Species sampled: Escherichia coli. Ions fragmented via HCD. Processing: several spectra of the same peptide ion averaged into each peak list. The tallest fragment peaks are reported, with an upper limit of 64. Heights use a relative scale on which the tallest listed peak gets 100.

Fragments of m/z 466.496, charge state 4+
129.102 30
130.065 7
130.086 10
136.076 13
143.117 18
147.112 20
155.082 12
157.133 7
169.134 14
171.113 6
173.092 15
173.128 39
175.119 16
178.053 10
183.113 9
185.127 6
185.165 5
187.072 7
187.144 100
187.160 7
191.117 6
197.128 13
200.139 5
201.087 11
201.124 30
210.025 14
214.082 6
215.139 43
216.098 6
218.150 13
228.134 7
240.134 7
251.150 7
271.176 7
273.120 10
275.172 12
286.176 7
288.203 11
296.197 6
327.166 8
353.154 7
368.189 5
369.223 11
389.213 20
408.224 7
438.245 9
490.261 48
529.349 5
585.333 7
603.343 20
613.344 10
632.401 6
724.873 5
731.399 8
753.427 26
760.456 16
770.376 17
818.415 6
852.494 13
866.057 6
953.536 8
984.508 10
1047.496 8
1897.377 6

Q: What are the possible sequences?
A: TLAEGQRVEFEITNGAK (prob. 0.99)

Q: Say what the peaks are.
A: 129.10 [y1-H2O] | 130.09 [y1-NH3] | 147.11 [y1] | 157.13 [LA-CO internal] | 173.09 [AE-CO internal] | 185.13 [LA internal] | 187.07 [EG internal] | 187.14 [a2] | 197.13 [b2-H2O] | 200.14 [y2-H2O] | 201.09 [AE internal] | 201.12 [y2-NH3] | 215.14 [b2] | 216.10 [TN internal] | 218.15 [y2] | 273.12 [TNG internal] | 275.17 [y3] | 286.18 [b3] | 389.21 [y4] | 490.26 [y5] | 585.33 [y6-H2O] | 603.34 [y6] | 724.87 [y13²⁺] | 984.51 [b9]

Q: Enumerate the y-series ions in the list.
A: y1, y2, y3, y4, y5, y6 and y13.

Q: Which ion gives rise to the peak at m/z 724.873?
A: The signal at m/z 724.873 corresponds to y13²⁺, namely the last 13 residues (GQRVEFEITNGAK), charge 2+.